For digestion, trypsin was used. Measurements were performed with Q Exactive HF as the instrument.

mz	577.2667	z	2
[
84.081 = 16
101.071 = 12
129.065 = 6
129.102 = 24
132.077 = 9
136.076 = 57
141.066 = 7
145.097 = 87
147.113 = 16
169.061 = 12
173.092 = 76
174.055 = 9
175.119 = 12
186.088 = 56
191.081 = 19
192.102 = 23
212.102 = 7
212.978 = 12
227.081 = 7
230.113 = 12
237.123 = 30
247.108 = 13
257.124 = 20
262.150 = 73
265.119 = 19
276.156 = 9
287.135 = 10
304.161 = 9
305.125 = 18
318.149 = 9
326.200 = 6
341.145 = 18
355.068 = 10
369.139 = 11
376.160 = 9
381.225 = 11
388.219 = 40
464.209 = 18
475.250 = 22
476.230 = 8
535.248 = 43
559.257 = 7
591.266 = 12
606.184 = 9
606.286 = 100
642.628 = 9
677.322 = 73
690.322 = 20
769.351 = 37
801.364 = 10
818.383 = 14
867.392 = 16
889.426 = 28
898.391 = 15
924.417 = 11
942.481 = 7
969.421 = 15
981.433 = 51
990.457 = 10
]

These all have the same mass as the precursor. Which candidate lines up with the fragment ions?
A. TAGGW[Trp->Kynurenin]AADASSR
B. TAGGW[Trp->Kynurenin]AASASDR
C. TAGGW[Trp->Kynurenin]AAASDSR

Which one? C, TAGGW[Trp->Kynurenin]AAASDSR.

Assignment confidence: high
Labelled peaks:
y1: 175.12
y2: 262.15
y4: 464.21
y5: 535.25
y6: 606.29
y7: 677.32
y8: 867.39
y9: 924.42
y10: 981.43
b2: 173.09
b3: 230.11
b4: 287.14
b8: 690.32
b3-H2O: 212.10
a2: 145.10
internal AG-CO: 101.07
internal AG: 129.07
internal AGG: 186.09
internal GGW[Trp->Kynurenin]: 305.13
internal AGGW[Trp->Kynurenin]: 376.16